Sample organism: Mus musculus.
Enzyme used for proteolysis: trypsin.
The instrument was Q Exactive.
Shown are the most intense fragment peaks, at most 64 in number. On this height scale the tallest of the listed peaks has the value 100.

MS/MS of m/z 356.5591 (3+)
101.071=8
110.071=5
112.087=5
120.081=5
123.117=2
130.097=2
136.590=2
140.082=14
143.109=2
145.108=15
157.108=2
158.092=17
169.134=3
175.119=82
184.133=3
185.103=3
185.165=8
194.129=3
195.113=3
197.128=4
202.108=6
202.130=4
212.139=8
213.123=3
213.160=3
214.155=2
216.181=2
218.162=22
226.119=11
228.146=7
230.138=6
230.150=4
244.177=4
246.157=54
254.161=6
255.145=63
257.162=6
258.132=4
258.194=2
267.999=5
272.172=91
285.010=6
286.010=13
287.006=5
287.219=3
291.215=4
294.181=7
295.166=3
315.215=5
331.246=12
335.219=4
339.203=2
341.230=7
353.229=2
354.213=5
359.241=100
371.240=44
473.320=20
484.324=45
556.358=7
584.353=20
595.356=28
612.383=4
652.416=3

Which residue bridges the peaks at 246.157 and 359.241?
With a residue mass of 113.084, leucine or isoleucine (L/I) matches the gap of 113.084.

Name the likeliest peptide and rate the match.
#1 (+144.10)-TLPQIVPR | near certain, 99%

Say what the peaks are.
- 101.071: imm(Q)
- 112.087: imm(R-NH3)
- 136.590: y2++
- 145.108: tag ion
- 157.108: y1-H2O+
- 158.092: y1-NH3+
- 169.134: VP-CO internal
- 175.119: y1+
- 185.165: IV-CO internal
- 197.128: VP internal
- 213.160: IV internal
- 218.162: a1+
- 226.119: PQ internal
- 246.157: b1+
- 254.161: y2-H2O+
- 255.145: y2-NH3+
- 272.172: y2+
- 331.246: a2+
- 339.203: LPQ internal
- 341.230: b2-H2O+
- 353.229: y3-H2O+
- 354.213: y3-NH3+
- 359.241: b2+
- 371.240: y3+
- 484.324: y4+
- 556.358: a4+
- 584.353: b4+
- 595.356: y5-NH3+
- 612.383: y5+

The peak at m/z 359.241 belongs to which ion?
The signal at m/z 359.241 is annotated b2+: the first 2 residues (TL), charge 1+.

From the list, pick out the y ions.
y1, y2, y3, y4 and y5.

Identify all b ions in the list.
b1, b2 and b4.

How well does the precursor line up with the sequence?
We calculate m/z 356.5613, so the error is -6.2 ppm.